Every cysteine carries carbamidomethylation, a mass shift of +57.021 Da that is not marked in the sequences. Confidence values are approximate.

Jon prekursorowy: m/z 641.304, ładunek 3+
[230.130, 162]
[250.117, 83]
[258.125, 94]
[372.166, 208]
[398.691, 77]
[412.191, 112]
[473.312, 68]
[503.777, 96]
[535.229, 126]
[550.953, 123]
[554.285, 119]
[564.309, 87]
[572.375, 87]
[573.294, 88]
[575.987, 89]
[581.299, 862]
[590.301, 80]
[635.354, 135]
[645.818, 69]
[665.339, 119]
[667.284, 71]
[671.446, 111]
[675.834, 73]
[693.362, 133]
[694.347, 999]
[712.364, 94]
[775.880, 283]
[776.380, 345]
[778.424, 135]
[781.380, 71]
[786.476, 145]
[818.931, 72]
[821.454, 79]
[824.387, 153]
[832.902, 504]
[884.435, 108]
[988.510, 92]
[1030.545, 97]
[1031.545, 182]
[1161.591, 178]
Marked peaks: y11²⁺ = 694.35, y9²⁺ = 581.30, y13²⁺ = 832.90, y12²⁺ M+1 = 776.38, y12²⁺ = 775.88, b3 = 372.17, y9 = 1161.59, a2 = 230.13, y13-NH3²⁺ = 824.39, y5 = 693.36, b4 = 535.23, b2 = 258.13, y4 = 564.31, y6 = 821.45, y10²⁺ = 645.82
Candidate: AWNYPEPENKEEFIR
Estimated confidence: secure, 99%
Elemental formula: C88H124N22O27; Intensity explained: 63%; Bond coverage: 8 of 14; Source protein: Malic enzyme (EDS130_LOCUS8638, A0A813XLK7)

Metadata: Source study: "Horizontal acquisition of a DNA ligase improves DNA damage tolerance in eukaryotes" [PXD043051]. Species of origin: Adineta vaga. Experimental condition: material: whole animal soluble protein extract. The digestion used trypsin. MS instrument: timsTOF Pro.